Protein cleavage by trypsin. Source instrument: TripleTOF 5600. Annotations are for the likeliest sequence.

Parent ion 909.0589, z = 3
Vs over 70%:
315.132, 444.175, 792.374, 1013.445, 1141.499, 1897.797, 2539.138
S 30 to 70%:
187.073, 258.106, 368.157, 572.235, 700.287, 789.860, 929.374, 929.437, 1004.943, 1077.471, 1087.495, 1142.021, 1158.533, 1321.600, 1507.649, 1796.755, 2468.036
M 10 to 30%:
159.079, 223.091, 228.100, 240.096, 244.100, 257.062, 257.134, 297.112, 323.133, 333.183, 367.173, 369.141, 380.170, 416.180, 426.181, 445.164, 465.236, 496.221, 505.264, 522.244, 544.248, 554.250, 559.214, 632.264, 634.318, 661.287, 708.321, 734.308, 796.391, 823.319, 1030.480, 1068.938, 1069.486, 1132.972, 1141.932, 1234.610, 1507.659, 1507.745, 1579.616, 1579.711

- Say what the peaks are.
  444.18 (b5) | 1013.45 (y20^2+) | 1141.50 (y22^2+) | 792.37 (y8) | 1897.80 (y19) | 315.13 (b4) | 2539.14 (y25) | 187.07 (b2) | 258.11 (b3) | 572.24 (b6) | 929.44 (y9) | 700.29 (b7) | 1077.47 (y21^2+) | 789.86 (y16^2+) | 2468.04 (y24) | 1004.94 (y20-NH3^2+) | 1796.76 (b18) | 1321.60 (y13) | 1087.50 (y11) | 1158.53 (y12) | 240.10 (b3-H2O) | 1507.66 (y15) | 416.18 (a5) | 505.26 (y5) | 544.25 (y11^2+) | 1030.48 (y10) | 1069.49 (y11-H2O) | 367.17 (int(AGTH)) | 1132.97 (y22-NH3^2+) | 159.08 (a2) | 333.18 (y3)

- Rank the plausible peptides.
  DAAGQ[+0.9840]QQQTAM[+15.9949]AGEYAGTHGTEATGEK
Conf.: very high, 98%
Lower-ranked matches: n/a

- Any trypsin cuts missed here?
  No missed cleavages.

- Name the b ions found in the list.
  b2, b3, b4, b5, b6, b7 and b18.

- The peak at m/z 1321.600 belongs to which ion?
  The m/z 1321.600 peak is y13, meaning the last 13 residues (YAGTHGTEATGEK), charge 1+.

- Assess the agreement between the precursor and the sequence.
  Theory gives m/z 909.0596; the error is then -0.8 ppm.